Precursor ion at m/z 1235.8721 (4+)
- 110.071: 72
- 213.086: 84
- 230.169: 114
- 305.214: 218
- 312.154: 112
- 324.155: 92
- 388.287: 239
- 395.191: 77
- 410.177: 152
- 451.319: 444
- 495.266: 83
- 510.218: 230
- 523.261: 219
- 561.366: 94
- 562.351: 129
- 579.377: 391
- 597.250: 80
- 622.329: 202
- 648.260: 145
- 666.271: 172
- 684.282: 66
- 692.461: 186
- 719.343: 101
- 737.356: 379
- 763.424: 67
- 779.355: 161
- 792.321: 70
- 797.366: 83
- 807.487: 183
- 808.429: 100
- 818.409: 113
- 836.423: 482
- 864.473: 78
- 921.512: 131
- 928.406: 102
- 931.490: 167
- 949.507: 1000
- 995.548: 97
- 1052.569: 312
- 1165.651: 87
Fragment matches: 451.319 [y1], 579.377 [y2], 692.461 [y3], 807.487 [y4], 995.548 [y6], 1052.569 [y7], 1165.651 [y8], 410.177 [b4], 523.261 [b5], 622.329 [b6], 737.356 [b7], 836.423 [b8], 949.507 [b9], 561.366 [y2-H2O], 562.351 [y2-NH3], 719.343 [b7-H2O], 818.409 [b8-H2O], 931.490 [b9-H2O], 495.266 [a5], 808.429 [a8], 921.512 [a9], 213.086 [PD internal], 312.154 [PDV internal], 324.155 [PPE internal], 395.191 [PPEA internal], 510.218 [PPEAD internal], 597.250 [PPEADS internal], 763.424 [SDQK(tmtpro) internal], 110.071 [imm(H)], 305.214 [tag ion]
Rank 1: HSNALVDVLPPEADSSIMMLTSDQK(tmtpro)PDVMYADIGGMDIQK(tmtpro), 90%
Mods: a TMTpro tag on K25 and a TMTpro tag on K40 | Monoisotopic mass: 4939.4613 Da | Precursor error: -0.4 ppm | Explained intensity: 83% | Bonds covered: 13 of 39 | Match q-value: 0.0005 | Protein match: 26S proteasome regulatory subunit 6B (Psmc4, P54775) | Location: 135-174 | Taxon: Mus musculus | Neutral mass: 4939.459 Da | Order taken from the database: H1-A4, P10-D32, G35-M36

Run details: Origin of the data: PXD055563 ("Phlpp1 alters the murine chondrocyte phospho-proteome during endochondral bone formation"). Source organism: Mus musculus. Conditions of this sample: material: chondrocytes; extract: total protein (unenriched); fraction: 11. Protease: trypsin. MS used: Orbitrap Fusion Lumos.